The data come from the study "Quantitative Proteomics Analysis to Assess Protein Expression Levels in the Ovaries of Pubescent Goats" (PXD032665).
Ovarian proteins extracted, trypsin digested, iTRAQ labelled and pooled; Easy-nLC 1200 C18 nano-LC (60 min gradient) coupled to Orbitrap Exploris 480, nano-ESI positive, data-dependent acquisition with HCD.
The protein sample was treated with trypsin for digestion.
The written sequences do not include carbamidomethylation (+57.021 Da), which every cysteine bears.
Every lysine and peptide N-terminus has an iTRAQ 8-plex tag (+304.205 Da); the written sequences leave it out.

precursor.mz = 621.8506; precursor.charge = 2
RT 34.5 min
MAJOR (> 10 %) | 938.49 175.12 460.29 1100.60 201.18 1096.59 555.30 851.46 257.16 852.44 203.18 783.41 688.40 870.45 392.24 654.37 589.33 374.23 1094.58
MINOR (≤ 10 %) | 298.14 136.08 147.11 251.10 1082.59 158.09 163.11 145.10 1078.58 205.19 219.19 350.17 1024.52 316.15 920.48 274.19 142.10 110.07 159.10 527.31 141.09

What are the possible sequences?
SYVESVVR (very high, 99%)

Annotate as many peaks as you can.
| m/z | ion |
|---|---|
| 175.12 | y1+ +R |
| 274.19 | y2+ +V |
| 460.29 | y4+ +SV |
| 589.33 | y5+ +E |
| 688.40 | y6+ +V |
| 851.46 | y7+ +Y |
| 392.24 | b1+ +S |
| 555.30 | b2+ +Y |
| 654.37 | b3+ +V |
| 783.41 | b4+ +E |
| 870.45 | b5+ +S |
| 158.09 | y1-NH3+ |
| 257.16 | y2-NH3+ |
| 852.44 | b5-H2O+ |
| 527.31 | a2+ |
| 298.14 | VES-H2O internal |
| 316.15 | VES internal |
| 136.08 | Imm-Y |

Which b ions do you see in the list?
b1, b2, b3, b4 and b5.

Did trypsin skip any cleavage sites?
None present.

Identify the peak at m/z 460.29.
The ion observed at m/z 460.29 is y4+. It represents the last 4 residues (SVVR), charge 1+.